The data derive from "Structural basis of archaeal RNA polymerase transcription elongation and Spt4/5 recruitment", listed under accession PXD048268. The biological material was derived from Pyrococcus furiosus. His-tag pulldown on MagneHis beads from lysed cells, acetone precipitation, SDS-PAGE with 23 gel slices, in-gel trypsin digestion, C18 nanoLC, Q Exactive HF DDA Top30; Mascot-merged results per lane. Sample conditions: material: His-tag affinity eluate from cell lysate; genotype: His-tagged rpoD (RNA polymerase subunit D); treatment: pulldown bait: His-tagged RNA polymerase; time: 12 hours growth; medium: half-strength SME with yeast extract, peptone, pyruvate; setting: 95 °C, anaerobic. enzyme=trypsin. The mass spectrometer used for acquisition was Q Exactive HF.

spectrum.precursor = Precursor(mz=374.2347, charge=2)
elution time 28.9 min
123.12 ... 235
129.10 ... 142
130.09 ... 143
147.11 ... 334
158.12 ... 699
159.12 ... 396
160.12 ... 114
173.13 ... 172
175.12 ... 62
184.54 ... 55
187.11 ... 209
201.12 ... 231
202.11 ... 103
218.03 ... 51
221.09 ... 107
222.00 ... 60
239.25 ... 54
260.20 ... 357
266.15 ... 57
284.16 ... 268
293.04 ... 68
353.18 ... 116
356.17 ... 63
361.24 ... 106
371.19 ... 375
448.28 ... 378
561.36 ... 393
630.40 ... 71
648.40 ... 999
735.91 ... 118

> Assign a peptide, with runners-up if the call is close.
VSLSTIK
Confidence: near certain, 99%

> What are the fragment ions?
648.40 (y6), 159.12 (a2), 561.36 (y5), 448.28 (y4), 260.20 (y2), 147.11 (y1), 201.12 (internal SL), 187.11 (b2), 173.13 (internal SL-28), 130.09 (y1-17), 129.10 (y1-18), 361.24 (y3)

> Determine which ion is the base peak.
The peak at m/z 648.40 comes from y6, that is, the last 6 residues (SLSTIK), charge 1+.

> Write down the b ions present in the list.
b2.

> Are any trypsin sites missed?
No, none.

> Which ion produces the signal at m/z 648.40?
It is y6 at m/z 648.40: the last 6 residues (SLSTIK), charge 1+.